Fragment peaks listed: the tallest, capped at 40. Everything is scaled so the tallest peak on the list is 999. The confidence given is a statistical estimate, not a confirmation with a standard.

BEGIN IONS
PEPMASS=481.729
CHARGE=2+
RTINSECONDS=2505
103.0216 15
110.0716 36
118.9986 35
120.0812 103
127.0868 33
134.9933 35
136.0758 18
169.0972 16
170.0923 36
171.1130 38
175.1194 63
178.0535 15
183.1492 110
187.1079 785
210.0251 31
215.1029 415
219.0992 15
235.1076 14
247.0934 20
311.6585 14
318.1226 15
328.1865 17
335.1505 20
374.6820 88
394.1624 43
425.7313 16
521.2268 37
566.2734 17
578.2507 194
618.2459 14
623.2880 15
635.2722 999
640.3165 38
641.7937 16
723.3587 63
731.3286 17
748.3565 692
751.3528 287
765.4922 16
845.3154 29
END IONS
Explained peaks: 175.12 -> y1 +R, 335.15 -> y2 +C[+57.0215], 521.23 -> y3 +W, 578.25 -> y4 +G, 635.27 -> y5 +G, 748.36 -> y6 +L, 374.68 -> y6++, 215.10 -> b2 +DV, 328.19 -> b3 +L, 318.12 -> y2-NH3, 618.25 -> y5-NH3, 731.33 -> y6-NH3, 187.11 -> a2, 171.11 -> int. LG
Suggested sequence: DVLGGWC[+57.0215]R
Posterior probability: 0.99
Molecular formula: C41H63N13O12S
Bond coverage: 6 of 7
Species: Homo sapiens

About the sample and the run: The specimen is from Homo sapiens. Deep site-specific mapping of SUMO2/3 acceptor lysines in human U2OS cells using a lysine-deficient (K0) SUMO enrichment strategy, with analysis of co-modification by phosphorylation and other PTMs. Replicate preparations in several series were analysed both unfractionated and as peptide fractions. Conditions of this sample: strain: U2OS; material: cells; method: Q Exactive HF; fraction: F3. The sample was digested using trypsin. Fragmentation by HCD.